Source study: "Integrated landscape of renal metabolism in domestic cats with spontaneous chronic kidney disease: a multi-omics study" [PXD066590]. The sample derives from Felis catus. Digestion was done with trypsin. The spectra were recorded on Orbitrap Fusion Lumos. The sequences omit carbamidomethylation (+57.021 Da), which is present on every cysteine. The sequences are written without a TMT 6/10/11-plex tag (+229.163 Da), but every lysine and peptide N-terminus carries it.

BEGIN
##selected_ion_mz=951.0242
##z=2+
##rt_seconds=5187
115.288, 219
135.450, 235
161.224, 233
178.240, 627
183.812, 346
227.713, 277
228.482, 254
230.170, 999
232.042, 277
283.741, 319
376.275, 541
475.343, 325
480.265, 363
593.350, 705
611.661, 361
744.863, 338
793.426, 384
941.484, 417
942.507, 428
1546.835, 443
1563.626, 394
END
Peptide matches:
1. SYLYGQEEQVVK [0.90]
Modified residues: only the fixed ones
Molecular formula: C81[13C]8H139N17[15N]2O26
Precursor error: -0.5 ppm
Intensity explained: 45%
Backbone bonds with an ion: 5 of 11
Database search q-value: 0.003
Protein: IQ motif containing GTPase activating protein 2 (IQGAP2, A0ABI7Z515)
Species: Felis catus
Order not fixed by the main ion series: S1-Y2, Y4-Q6, E7-V10
Peak annotations:
mz,ion
230.170,tag ion
593.350,b3
376.275,y1
942.507,precursor-17(2+)
941.484,b6
480.265,b2
475.343,y2